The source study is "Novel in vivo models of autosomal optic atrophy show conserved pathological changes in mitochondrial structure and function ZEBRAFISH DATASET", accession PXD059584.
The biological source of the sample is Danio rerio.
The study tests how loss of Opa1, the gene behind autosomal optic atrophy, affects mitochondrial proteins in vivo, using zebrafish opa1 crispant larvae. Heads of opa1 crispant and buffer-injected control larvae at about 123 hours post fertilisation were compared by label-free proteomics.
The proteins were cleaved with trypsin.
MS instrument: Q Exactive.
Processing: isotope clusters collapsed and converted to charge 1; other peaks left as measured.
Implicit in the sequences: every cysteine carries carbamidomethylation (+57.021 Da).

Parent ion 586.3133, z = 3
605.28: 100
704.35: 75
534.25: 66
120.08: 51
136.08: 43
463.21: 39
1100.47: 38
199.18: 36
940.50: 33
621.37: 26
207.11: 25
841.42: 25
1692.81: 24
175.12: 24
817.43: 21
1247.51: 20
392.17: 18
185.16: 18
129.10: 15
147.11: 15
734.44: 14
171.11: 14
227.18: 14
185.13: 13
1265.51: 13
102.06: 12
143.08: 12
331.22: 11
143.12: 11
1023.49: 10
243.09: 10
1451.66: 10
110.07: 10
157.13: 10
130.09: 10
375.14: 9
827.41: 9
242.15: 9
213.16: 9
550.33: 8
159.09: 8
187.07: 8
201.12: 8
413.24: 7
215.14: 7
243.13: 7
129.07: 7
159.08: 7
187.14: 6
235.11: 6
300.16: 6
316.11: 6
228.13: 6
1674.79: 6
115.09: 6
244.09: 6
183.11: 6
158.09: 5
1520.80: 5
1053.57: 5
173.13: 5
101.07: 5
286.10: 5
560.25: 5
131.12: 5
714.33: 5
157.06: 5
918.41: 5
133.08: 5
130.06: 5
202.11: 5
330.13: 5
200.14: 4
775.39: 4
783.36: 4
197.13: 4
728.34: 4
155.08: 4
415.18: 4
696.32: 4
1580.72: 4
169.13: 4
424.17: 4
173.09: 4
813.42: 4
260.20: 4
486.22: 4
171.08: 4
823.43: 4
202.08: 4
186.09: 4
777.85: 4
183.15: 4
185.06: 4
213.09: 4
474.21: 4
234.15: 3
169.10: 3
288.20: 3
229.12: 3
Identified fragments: 175.12 is y(1) +R; 392.17 is y(3) +CG; 463.21 is y(4) +A; 534.25 is y(5) +A; 605.28 is y(6) +A; 704.35 is y(7) +V; 817.43 is y(8) +I; 227.18 is b(2) +LI; 413.24 is b(4) +EG; 841.42 is b(8); 940.50 is b(9) +V; 158.09 is y(1)-NH3; 375.14 is y(3)-NH3; 813.42 is y(16)-H2O 2+; 199.18 is a(2); 228.13 is internal-GLG; 242.15 is internal-VAA; 300.16 is internal-IEG; 316.11 is internal-GEE; 415.18 is internal-GEEV; 102.06 is imm E
Likeliest peptide: LIEGLGEEVIVAAACGR
Confidence: 99%
Calculated monoisotopic mass: 1755.9189 Da; Precursor error: -0.5 ppm; From protein: Protein RCC2 homolog (rcc2, Q6NYE2); Residues: 168-184; Measured neutral mass: 1755.918 Da; Residues whose order the peaks leave open: E3-G4, L5-E8, C15-G16